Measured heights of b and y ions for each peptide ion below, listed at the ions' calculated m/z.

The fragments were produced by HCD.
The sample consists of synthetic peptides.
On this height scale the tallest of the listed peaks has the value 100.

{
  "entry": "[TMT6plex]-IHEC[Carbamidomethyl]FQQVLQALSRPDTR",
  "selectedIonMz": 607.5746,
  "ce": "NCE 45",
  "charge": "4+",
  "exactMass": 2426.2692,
  "ions": [[175.119, 17, "y1"], [240.660, 21, "b2++"], [276.167, 100, "y2"], [305.182, 21, "b3++"], [343.254, 39, "b1"], [385.197, 26, "b4++"], [458.254, 2, "y8++"], [458.731, 4, "b5++"], [480.313, 46, "b2"], [488.246, 7, "y4"], [522.283, 3, "y9++"], [522.760, 7, "b6++"], [578.825, 4, "y10++"], [586.790, 2, "b7++"], [609.356, 29, "b3"], [628.359, 3, "y11++"], [692.389, 3, "y12++"], [769.386, 13, "b4"], [915.501, 1, "y8"], [916.455, 4, "b5"], [1044.513, 3, "b6"], [1383.770, 1, "y12"]]
}

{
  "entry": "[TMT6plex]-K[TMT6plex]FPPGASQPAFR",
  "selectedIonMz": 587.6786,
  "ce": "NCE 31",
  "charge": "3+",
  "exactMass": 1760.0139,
  "ions": [[175.119, 32, "y1"], [245.642, 1, "y4++"], [294.218, 28, "b1++"], [322.187, 2, "y2"], [367.752, 100, "b2++"], [393.224, 1, "y3"], [416.278, 24, "b3++"], [465.743, 10, "y9++"], [490.277, 14, "y4"], [493.315, 10, "b5++"], [514.270, 52, "y10++"], [528.834, 13, "b6++"], [572.350, 15, "b7++"], [618.336, 3, "y5"], [636.379, 50, "b8++"], [684.906, 2, "b9++"], [705.368, 7, "y6"], [720.424, 23, "b10++"], [734.497, 25, "b2"], [776.405, 5, "y7"], [793.958, 11, "b11++"], [833.426, 14, "y8"], [930.479, 50, "y9"], [1027.532, 54, "y10"], [1056.661, 1, "b6"], [1143.693, 2, "b7"], [1174.600, 11, "y11"], [1271.751, 2, "b8"]]
}

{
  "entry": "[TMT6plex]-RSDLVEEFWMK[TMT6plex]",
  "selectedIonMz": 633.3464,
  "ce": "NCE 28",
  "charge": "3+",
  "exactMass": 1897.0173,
  "ions": [[294.669, 40, "b3++"], [347.201, 12, "y3++"], [351.211, 7, "b4++"], [376.276, 49, "y1"], [400.745, 12, "b5++"], [420.736, 6, "y4++"], [465.266, 35, "b6++"], [507.316, 82, "y2"], [529.788, 81, "b7++"], [588.330, 3, "b3"], [603.322, 100, "b8++"], [693.396, 43, "y3"], [696.361, 41, "b9++"], [701.414, 1, "b4"], [761.882, 11, "b10++"], [800.483, 2, "b5"], [840.464, 13, "y4"], [929.525, 2, "b6"], [969.507, 5, "y5"], [1058.568, 7, "b7"], [1098.549, 3, "y6"], [1205.636, 7, "b8"], [1310.702, 3, "y8"]]
}

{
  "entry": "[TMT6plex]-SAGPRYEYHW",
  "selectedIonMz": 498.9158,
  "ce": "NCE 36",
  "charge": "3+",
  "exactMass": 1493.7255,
  "ions": [[205.097, 8, "y1"], [317.202, 4, "b1"], [342.156, 6, "y2"], [349.711, 8, "b5++"], [388.239, 6, "b2"], [431.243, 3, "b6++"], [445.261, 12, "b3"], [495.764, 100, "b7++"], [577.296, 36, "b8++"], [645.825, 13, "b9++"], [698.415, 1, "b5"], [990.521, 10, "b7"], [1153.584, 7, "b8"]]
}

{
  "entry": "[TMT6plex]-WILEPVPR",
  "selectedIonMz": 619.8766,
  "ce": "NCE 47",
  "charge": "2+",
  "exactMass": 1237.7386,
  "ions": [[175.119, 52, "y1"], [272.172, 92, "y2"], [416.250, 88, "b1"], [468.293, 100, "y4"], [529.334, 73, "b2"], [597.336, 4, "y5"], [642.418, 37, "b3"], [710.420, 8, "y6"], [771.460, 44, "b4"], [823.504, 8, "y7"], [868.513, 4, "b5"]]
}

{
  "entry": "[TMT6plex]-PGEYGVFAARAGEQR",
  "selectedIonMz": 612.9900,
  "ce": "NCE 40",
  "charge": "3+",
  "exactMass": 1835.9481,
  "ions": [[175.119, 100, "y1"], [303.178, 85, "y2"], [384.244, 11, "b2"], [394.212, 2, "y7++"], [429.731, 2, "y8++"], [432.220, 4, "y3"], [489.242, 14, "y4"], [503.265, 4, "y9++"], [513.287, 55, "b3"], [552.799, 4, "y10++"], [560.279, 37, "y5"], [581.310, 11, "y11++"], [639.346, 13, "b10++"], [662.841, 23, "y12++"], [674.864, 3, "b11++"], [676.350, 20, "b4"], [703.375, 12, "b12++"], [716.380, 5, "y6"], [727.363, 12, "y13++"], [733.372, 98, "b5"], [755.873, 14, "y14++"], [767.896, 26, "b13++"], [787.417, 7, "y7"], [831.925, 26, "b14++"], [832.440, 70, "b6"], [979.509, 16, "b7"], [1005.522, 13, "y9"], [1050.546, 9, "b8"], [1121.583, 6, "b9"], [1161.612, 5, "y11"]]
}

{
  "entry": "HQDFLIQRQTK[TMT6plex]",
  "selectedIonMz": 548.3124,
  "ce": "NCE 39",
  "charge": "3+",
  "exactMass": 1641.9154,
  "ions": [[266.125, 25, "b2"], [376.276, 31, "y1"], [381.152, 8, "b3"], [445.274, 8, "y5++"], [477.323, 14, "y2"], [501.816, 17, "y6++"], [528.220, 7, "b4"], [558.359, 13, "y7++"], [605.382, 14, "y3"], [631.893, 80, "y8++"], [641.304, 11, "b5"], [689.406, 100, "y9++"], [753.435, 99, "y10++"]]
}

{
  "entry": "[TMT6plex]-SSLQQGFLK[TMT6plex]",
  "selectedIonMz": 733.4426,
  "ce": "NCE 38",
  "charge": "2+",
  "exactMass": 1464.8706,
  "ions": [[317.202, 46, "b1"], [376.276, 100, "y1"], [404.234, 68, "b2"], [489.360, 34, "y2"], [517.318, 53, "b3"], [636.428, 20, "y3"], [645.377, 60, "b4"], [693.450, 58, "y4"], [773.435, 31, "b5"], [821.508, 28, "y5"], [830.457, 27, "b6"], [977.525, 26, "b7"], [1062.651, 11, "y7"], [1090.609, 13, "b8"], [1149.683, 9, "y8"]]
}

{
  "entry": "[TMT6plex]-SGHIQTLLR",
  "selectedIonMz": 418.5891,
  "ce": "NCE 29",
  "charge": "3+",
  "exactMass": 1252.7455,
  "ions": [[175.119, 19, "y1"], [256.145, 45, "b3++"], [288.203, 7, "y2"], [312.687, 7, "b4++"], [317.202, 6, "b1"], [374.224, 26, "b2"], [376.716, 17, "b5++"], [401.287, 12, "y3"], [427.240, 7, "b6++"], [502.335, 53, "y4"], [511.283, 100, "b3"], [624.367, 11, "b4"], [630.393, 73, "y5"], [743.477, 15, "y6"]]
}

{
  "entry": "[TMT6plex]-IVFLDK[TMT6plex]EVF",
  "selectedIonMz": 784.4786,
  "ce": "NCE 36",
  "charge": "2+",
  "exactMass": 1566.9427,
  "ions": [[343.254, 89, "b1"], [442.323, 64, "b2"], [587.884, 17, "b6++"], [589.391, 46, "b3"], [652.405, 100, "b7++"], [701.939, 43, "b8++"], [702.475, 37, "b4"], [751.455, 90, "y4"], [817.502, 83, "b5"], [866.482, 30, "y5"], [979.566, 29, "y6"], [1126.635, 49, "y7"], [1174.760, 2, "b6"], [1225.703, 68, "y8"]]
}

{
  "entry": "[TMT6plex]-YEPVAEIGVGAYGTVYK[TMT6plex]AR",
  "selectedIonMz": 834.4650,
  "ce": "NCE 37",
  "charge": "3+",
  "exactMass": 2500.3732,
  "ions": [[175.119, 22, "y1"], [246.156, 7, "y2"], [393.234, 44, "b1"], [512.311, 7, "y7++"], [522.276, 90, "b2"], [593.843, 14, "y8++"], [603.414, 5, "y3"], [619.329, 17, "b3"], [629.361, 13, "y9++"], [657.872, 26, "y10++"], [707.406, 15, "y11++"], [718.397, 59, "b4"], [735.917, 21, "y12++"], [766.477, 14, "y4"], [789.434, 54, "b5"], [792.459, 20, "y13++"], [856.980, 8, "y14++"], [865.546, 10, "y5"], [892.499, 10, "y15++"], [918.477, 100, "b6"], [966.593, 8, "y6"], [990.559, 25, "y17++"], [1023.615, 39, "y7"], [1031.561, 13, "b7"], [1055.081, 5, "y18++"], [1088.583, 35, "b8"], [1164.138, 6, "b18++"], [1186.678, 19, "y8"], [1257.715, 12, "y9"], [1314.737, 47, "y10"], [1470.827, 16, "y12"]]
}